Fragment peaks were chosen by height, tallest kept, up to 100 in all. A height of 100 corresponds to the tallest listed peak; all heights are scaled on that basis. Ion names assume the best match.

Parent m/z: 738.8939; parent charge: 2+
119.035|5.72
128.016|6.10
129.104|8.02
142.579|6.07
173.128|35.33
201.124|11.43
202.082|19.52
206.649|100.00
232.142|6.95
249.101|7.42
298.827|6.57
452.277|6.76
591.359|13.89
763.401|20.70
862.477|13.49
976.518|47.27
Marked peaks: 173.128 a2; 201.124 b2; 202.082 int(SN); 232.142 y2; 591.359 y5; 763.401 y7; 862.477 y8; 976.518 y9
Putative peptide: SLSNVNVGDIFVGR
Confidence in the match: 90%
Not ruled out: nothing close
Mods: none; Formula: C64H105N19O21; Calculated monoisotopic mass: 1475.7732 Da; Error: +0.0 ppm; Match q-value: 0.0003; Protein's organism: Pyrococcus furiosus; Residues whose order the peaks leave open: S1-L2, S3-V5, G8-D9, I10-V12, G13-R14

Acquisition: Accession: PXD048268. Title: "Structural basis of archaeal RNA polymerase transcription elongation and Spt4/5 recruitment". Source species: Pyrococcus furiosus. Sample details: material: His-tag affinity eluate from cell lysate; genotype: His-tagged rpoD (RNA polymerase subunit D); treatment: pulldown bait: His-tagged RNA polymerase; time: 12 hours growth; medium: half-strength SME with yeast extract, peptone, pyruvate; setting: 95 °C, anaerobic. Digestion was done with trypsin. MS used: Q Exactive HF.